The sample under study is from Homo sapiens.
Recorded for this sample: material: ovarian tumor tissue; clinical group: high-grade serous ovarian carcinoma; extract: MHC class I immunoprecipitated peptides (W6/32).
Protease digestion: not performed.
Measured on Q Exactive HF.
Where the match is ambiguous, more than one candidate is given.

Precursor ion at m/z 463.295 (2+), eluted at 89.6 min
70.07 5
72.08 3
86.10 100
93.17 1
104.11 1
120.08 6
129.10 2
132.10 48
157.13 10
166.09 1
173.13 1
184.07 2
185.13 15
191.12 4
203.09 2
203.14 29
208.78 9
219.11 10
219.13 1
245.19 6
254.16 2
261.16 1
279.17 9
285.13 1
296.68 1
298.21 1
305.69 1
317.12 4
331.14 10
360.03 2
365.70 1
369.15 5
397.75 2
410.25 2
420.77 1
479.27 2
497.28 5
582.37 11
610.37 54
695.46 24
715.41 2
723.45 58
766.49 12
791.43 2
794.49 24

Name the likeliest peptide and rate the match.
RPGVSILAL
Estimated confidence: 98%
Close rivals: none close

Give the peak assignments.
Imm-P 70.07
Imm-V 72.08
Imm-L/I 86.10
y(1) 132.10
y(2)-18 185.13
y(2) 203.14
b(2) 254.16
b(6)-18^2+ 296.68
y(3)-18 298.21
b(6)^2+ 305.69
b(8)^2+ 397.75
b(4) 410.25
b(5)-18 479.27
b(5) 497.28
a(6) 582.37
b(6) 610.37
a(7) 695.46
b(7) 723.45
a(8) 766.49
b(8) 794.49

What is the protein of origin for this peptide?
Probable ATP-dependent RNA helicase DDX10 (DDX10, Q13206), residues 337 to 345.